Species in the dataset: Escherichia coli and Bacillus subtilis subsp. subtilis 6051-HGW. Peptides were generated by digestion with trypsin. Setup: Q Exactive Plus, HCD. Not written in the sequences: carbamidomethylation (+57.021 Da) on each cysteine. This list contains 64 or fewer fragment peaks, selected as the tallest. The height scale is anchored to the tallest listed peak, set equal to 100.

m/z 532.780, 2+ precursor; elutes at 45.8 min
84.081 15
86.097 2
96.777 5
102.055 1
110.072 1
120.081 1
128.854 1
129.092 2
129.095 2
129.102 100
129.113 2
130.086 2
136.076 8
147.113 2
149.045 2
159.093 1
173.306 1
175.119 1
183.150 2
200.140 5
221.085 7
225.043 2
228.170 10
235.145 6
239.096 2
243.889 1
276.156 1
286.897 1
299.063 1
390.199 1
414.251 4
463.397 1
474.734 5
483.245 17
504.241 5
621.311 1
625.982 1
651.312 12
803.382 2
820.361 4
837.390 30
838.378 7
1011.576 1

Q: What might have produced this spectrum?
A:
1. VKWFNNEK 99%

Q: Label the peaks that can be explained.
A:
147.113 y1
276.156 y2
390.199 y3
504.241 y4
651.312 y5
837.390 y6
483.245 y7^2
228.170 b2
414.251 b3
129.102 y1-H2O
130.086 y1-NH3
820.361 y6-NH3
474.734 y7-NH3^2
84.081 Imm-K-NH3
102.055 Imm-E
120.081 Imm-F
159.093 Imm-W

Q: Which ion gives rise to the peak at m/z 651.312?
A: The identity of the m/z 651.312 peak is y5: the last 5 residues (FNNEK), charge 1+.